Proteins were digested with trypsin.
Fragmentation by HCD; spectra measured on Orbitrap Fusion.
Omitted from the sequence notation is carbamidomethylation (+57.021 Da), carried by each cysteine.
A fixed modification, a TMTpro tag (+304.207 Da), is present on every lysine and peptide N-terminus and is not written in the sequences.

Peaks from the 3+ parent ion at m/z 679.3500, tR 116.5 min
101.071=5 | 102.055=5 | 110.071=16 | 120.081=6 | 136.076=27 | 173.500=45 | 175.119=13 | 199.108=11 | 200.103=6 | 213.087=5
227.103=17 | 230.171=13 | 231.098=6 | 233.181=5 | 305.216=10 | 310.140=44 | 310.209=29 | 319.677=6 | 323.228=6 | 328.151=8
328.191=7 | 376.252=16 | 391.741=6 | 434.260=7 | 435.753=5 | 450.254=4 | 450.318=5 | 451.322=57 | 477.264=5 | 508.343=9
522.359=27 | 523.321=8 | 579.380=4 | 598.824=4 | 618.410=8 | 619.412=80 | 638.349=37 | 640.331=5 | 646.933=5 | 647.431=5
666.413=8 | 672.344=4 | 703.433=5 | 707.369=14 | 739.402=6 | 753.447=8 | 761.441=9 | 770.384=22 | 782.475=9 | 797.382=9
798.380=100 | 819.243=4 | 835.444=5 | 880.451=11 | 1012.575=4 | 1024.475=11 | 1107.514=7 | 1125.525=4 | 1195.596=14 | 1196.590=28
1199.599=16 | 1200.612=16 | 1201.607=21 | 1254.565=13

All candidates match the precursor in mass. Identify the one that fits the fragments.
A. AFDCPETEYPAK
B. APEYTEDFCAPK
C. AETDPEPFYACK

Option A.

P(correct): 0.99
What each peak is: imm. E (102.055), imm. F (120.081), imm. Y (136.076), internal PE-CO (199.108), internal ET-H2O (213.087), internal PE (227.103), internal ET (231.098), intact tag (305.216), internal PET-H2O (310.140), y3++ (310.209), internal PET (328.151), b1 (376.252), y4++ (391.741), y1 (451.322), y2 (522.359), b2 (523.321), y3 (619.412), b3 (638.349), a4 (770.384), y4 (782.475), b4 (798.380), y6 (1012.575), b6 (1024.475), b7-H2O (1107.514), b7 (1125.525), b8 (1254.565)